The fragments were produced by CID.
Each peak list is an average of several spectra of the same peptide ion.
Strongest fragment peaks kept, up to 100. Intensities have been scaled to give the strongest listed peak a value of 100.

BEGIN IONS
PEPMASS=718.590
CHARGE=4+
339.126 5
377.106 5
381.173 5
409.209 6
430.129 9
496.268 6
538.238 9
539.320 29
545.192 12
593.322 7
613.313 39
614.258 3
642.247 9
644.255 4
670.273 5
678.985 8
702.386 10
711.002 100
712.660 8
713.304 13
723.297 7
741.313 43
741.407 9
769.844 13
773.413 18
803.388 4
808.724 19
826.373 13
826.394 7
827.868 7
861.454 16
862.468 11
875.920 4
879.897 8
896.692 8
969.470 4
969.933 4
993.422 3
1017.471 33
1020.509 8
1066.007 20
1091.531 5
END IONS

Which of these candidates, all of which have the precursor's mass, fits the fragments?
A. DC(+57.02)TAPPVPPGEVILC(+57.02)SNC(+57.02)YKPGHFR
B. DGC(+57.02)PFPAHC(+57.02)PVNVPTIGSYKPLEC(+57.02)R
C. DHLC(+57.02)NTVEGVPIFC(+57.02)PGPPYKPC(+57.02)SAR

Chosen: A (DC(+57.02)TAPPVPPGEVILC(+57.02)SNC(+57.02)YKPGHFR).

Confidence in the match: 0.99
Ions assigned: {"377.106": "b3+", "381.173": "PPGE internal", "430.129": "b4-H2O+", "496.268": "PGEVI internal", "545.192": "b5+", "593.322": "PPGEVI internal", "613.313": "y5+", "614.258": "a6+", "642.247": "b6+", "711.002": "y18+++", "713.304": "y11++", "723.297": "b7-H2O+", "741.313": "b7+", "741.407": "y6+", "769.844": "y12++", "808.724": "y21+++", "826.394": "y13++", "875.920": "y14++", "1017.471": "y17++", "1066.007": "y18++"}